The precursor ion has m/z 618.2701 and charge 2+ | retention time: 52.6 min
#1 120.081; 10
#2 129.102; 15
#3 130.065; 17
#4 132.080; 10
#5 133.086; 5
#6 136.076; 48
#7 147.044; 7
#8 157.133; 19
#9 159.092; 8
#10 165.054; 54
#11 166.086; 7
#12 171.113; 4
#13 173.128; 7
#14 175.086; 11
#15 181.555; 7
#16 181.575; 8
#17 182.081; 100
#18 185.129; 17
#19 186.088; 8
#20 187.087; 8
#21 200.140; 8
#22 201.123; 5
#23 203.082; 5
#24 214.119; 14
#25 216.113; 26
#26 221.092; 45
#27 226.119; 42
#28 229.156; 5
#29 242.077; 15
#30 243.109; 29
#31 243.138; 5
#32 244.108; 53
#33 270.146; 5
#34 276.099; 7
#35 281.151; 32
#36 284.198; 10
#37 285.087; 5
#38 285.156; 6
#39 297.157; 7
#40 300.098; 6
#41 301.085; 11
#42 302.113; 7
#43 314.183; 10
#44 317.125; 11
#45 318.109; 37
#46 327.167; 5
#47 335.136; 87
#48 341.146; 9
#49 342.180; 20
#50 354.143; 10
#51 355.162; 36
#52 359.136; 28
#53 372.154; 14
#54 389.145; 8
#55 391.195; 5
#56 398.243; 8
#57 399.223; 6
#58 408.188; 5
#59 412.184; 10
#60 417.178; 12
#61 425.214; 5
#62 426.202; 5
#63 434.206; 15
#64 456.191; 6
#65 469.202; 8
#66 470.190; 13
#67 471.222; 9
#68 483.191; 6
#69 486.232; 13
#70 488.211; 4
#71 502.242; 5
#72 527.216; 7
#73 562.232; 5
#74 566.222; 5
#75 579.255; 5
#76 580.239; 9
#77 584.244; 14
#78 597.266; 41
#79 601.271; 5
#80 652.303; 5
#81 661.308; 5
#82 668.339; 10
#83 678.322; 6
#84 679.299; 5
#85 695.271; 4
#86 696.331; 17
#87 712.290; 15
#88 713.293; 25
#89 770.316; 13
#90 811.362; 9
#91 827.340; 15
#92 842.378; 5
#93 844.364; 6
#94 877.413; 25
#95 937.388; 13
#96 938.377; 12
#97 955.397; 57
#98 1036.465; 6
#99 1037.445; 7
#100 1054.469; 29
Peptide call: GWDPQEGGQVY
How sure: firm
Next best: -
PTMs: none; Elemental formula: C55H74N14O19; Precursor error: +0.1 ppm; Share of listed intensity explained: 47%; Protein match: Proteasome subunit beta type-6 (PSMB6, P28072); Position in protein: 136-146; Species: Homo sapiens; Neutral mass: 1234.526 Da; Peptide ends: one end was not made by the enzyme
Fragment annotation:
m/z 182.081: y1
m/z 281.151: y2
m/z 652.303: y6
m/z 877.413: y8
m/z 244.108: b2
m/z 359.136: b3
m/z 456.191: b4
m/z 584.244: b5
m/z 713.293: b6
m/z 770.316: b7
m/z 827.340: b8
m/z 955.397: b9
m/z 1054.469: b10
m/z 695.271: b6-H2O
m/z 937.388: b9-H2O
m/z 938.377: b9-NH3
m/z 1036.465: b10-H2O
m/z 1037.445: b10-NH3
m/z 216.113: a2
m/z 243.109: int. GGQ
m/z 285.156: int. GQV
m/z 341.146: int. DPQ
m/z 342.180: int. GGQV
m/z 355.162: int. PQE
m/z 372.154: int. QEGG
m/z 412.184: int. PQEG
m/z 470.190: int. DPQE
m/z 597.266: int. PQEGGQ
m/z 136.076: imm(Y)
m/z 159.092: imm(W)

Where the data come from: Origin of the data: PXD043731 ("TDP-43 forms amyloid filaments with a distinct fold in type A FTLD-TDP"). Sample organism: Homo sapiens. enzyme=chymotrypsin. Spectra from Orbitrap Eclipse, fragmentation method HCD.